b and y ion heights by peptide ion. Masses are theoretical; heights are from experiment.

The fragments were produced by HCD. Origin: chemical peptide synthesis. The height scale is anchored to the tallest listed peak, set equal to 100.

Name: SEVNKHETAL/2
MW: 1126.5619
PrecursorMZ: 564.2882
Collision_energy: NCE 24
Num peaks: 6
217.082 40 b2
456.251 60 y8++
463.222 40 b8++
498.741 100 b9++
812.426 20 y7
911.495 20 y8

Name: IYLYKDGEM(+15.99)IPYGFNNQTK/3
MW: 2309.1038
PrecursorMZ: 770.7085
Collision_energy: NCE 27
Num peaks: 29
147.113 2 y1
248.160 3 y2
277.155 37 b2
376.219 1 y3
390.239 10 b3
486.233 1 y8++
490.262 4 y4
491.748 2 b8++
534.759 60 y9++
553.302 2 b4
565.265 10 b9++
591.301 3 y10++
604.305 6 y5
621.807 1 b10++
681.397 1 b5
751.373 7 y6
796.424 2 b6
808.395 36 y7
879.412 6 y15++
960.943 9 y16++
971.458 21 y8
982.488 7 b8
1017.485 20 y17++
1068.511 100 y9
1099.017 6 y18++
1129.523 23 b9
1181.595 3 y10
1242.608 14 b10
1514.694 1 y13

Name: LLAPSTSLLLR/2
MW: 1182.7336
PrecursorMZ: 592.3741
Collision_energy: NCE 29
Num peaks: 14
175.119 2 y1
227.175 66 b2
288.203 1 y2
298.213 18 b3
401.287 3 y3
443.771 99 y8++
479.290 47 y9++
514.371 3 y4
601.403 10 y5
702.451 13 y6
789.483 19 y7
886.536 100 y8
957.573 45 y9
1070.657 3 y10

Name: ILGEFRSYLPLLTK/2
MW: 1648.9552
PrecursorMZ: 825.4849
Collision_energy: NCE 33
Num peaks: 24
147.113 34 y1
227.175 12 b2
248.160 78 y2
284.197 5 b3
361.245 37 y3
474.329 4 y4
483.756 8 b8++
540.298 10 b9++
571.381 40 y5
588.824 28 b10++
619.369 7 y10++
645.366 14 b11++
684.465 4 y6
716.409 5 b6
752.432 3 b13++
803.441 4 b7
934.561 4 y8
966.504 24 b8
1079.588 100 b9
1176.641 8 b10
1289.725 60 b11
1402.809 40 b12
1423.794 11 y12
1503.857 10 b13

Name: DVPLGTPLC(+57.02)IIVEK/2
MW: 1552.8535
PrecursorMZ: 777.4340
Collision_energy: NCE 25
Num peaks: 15
147.113 2 y1
215.103 2 b2
276.155 2 y2
312.155 3 b3
375.224 2 y3
425.239 1 b4
482.261 2 b5
488.308 2 y4
583.309 3 b6
670.386 100 y12++
971.559 18 y8
1072.607 3 y9
1129.629 11 y10
1242.713 2 y11
1339.765 4 y12

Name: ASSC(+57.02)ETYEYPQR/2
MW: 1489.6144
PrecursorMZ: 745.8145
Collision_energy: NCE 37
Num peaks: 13
159.076 15 b2
175.119 37 y1
246.108 1 b3
303.178 7 y2
400.230 100 y3
406.139 1 b4
563.294 92 y4
692.336 46 y5
855.400 57 y6
956.447 69 y7
1085.490 39 y8
1245.521 12 y9
1332.552 6 y10

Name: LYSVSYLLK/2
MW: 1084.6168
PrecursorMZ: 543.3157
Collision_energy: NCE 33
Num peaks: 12
147.113 6 y1
260.197 10 y2
277.155 20 b2
364.187 13 b3
373.281 11 y3
463.255 2 b4
536.344 6 y4
550.287 9 b5
623.376 22 y5
722.445 12 y6
809.477 100 y7
972.540 25 y8

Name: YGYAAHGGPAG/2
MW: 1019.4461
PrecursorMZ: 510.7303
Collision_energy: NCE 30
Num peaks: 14
221.092 51 b2
244.129 16 y3
358.172 7 y5
384.155 14 b3
389.169 6 b8++
400.688 14 y9++
437.696 8 b9++
473.214 7 b10++
495.231 25 y6
566.268 29 y7
637.305 70 y8
777.331 28 b8
800.369 67 y9
857.390 100 y10

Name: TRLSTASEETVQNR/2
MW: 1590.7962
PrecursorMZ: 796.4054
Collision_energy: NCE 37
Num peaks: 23
175.119 100 y1
258.156 50 b2
289.162 20 y2
417.220 20 y3
488.241 10 b9++
516.289 20 y4
617.337 60 y5
630.357 20 b6
717.389 20 b7
745.882 20 y13++
746.379 60 y6
846.432 50 b8
875.422 20 y7
962.454 60 y8
975.474 60 b9
1033.491 60 y9
1076.522 40 b10
1134.539 50 y10
1175.590 20 b11
1221.571 80 y11
1303.649 20 b12
1334.655 80 y12
1417.692 20 b13

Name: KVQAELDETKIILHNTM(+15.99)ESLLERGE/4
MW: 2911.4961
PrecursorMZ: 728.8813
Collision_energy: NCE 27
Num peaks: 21
148.060 75 y1
490.226 50 y4
578.325 50 b15+++
603.310 100 y5
612.007 50 b16+++
667.354 75 y17+++
704.033 50 b18+++
710.368 50 y18+++
716.394 50 y6
772.872 25 y13++
784.420 50 b7
803.426 75 y7
809.962 50 b14++
829.414 75 y14++
853.099 50 y22+++
885.956 75 y15++
895.785 75 y23+++
913.463 50 b8
928.808 75 y24+++
932.468 50 y8
1014.510 25 b9

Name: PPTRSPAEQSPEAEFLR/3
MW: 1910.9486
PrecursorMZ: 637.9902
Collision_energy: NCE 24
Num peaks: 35
175.119 6 y1
195.113 1 b2
288.203 2 y2
354.195 4 b7++
418.717 23 b8++
431.227 73 y7++
435.271 7 y3
452.262 2 b4
474.743 22 y8++
482.746 59 b9++
526.262 100 b10++
538.772 3 y9++
539.294 3 b5
564.314 6 y4
574.788 3 b11++
603.293 1 y10++
635.351 18 y5
636.346 7 b6
639.310 12 b12++
674.828 3 b13++
687.338 2 y12++
707.383 5 b7
730.854 1 y13++
739.350 10 b14++
764.394 11 y6
812.884 2 b15++
836.426 13 b8
859.429 10 y15++
861.446 88 y7
869.426 3 b16++
907.955 88 y16++
948.479 29 y8
964.485 11 b9
1051.517 19 b10
1076.537 6 y9

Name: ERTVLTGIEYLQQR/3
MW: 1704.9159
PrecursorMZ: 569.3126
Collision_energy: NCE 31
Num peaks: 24
175.119 11 y1
216.122 2 y3++
272.664 4 y4++
286.151 5 b2
303.178 20 y2
350.703 3 b6++
354.195 6 y5++
379.214 6 b7++
431.236 55 y3
435.756 4 b8++
486.267 10 b4
500.277 4 b9++
544.320 50 y4
599.351 16 b5
700.399 14 b6
707.383 79 y5
757.420 100 b7
836.426 71 y6
870.504 29 b8
949.510 3 y7
999.547 32 b9
1006.532 7 y8
1107.579 2 y9
1162.610 8 b10